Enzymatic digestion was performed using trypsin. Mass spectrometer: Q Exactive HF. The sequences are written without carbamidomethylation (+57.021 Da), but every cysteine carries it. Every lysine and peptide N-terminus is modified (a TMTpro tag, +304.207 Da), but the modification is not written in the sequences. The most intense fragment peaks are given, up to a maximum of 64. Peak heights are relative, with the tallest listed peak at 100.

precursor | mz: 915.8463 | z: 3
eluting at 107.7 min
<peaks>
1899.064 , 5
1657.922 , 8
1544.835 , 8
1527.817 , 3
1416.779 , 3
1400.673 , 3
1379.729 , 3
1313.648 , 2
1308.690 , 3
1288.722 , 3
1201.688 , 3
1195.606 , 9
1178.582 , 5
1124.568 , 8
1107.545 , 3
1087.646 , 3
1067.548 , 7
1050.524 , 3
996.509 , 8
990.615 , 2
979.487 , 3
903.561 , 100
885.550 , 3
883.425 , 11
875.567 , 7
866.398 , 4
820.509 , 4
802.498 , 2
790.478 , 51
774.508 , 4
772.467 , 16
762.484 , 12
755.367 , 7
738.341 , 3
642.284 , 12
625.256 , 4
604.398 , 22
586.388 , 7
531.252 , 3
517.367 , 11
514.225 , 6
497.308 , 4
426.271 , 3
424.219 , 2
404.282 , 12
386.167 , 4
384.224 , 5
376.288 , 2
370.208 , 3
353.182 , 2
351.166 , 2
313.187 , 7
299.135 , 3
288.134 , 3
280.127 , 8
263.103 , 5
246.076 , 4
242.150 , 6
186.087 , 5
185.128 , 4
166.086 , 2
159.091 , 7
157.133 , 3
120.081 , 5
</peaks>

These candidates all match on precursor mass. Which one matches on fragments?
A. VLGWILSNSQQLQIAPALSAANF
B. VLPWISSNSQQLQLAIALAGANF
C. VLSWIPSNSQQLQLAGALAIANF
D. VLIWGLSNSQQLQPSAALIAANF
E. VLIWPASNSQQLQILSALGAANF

Option C, VLSWIPSNSQQLQLAGALAIANF. Matched b and y ions stand at 5 for A, 12 for B, 15 for C, 5 for D and 5 for E.

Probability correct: 0.99
Peaks accounted for: 120.081 = immonium F | 157.133 = internal LA-28 | 159.091 = immonium W | 166.086 = y1 | 185.128 = internal LA | 186.087 = internal AN | 242.150 = internal QL | 263.103 = y2-17 | 280.127 = y2 | 299.135 = internal PSN | 313.187 = internal QLA | 351.166 = y3 | 370.208 = internal QQL | 376.288 = a1 | 386.167 = internal PSNS | 404.282 = b1 | 426.271 = internal LQLA | 514.225 = internal PSNSQ | 517.367 = b2 | 586.388 = b3-18 | 604.398 = b3 | 642.284 = internal PSNSQQ | 762.484 = a4 | 772.467 = b4-18 | 790.478 = b4 | 875.567 = a5 | 885.550 = b5-18 | 903.561 = b5 | 1087.646 = b7 | 1201.688 = b8 | 1288.722 = b9 | 1416.779 = b10 | 1527.817 = b11-17 | 1544.835 = b11 | 1657.922 = b12 | 1899.064 = b14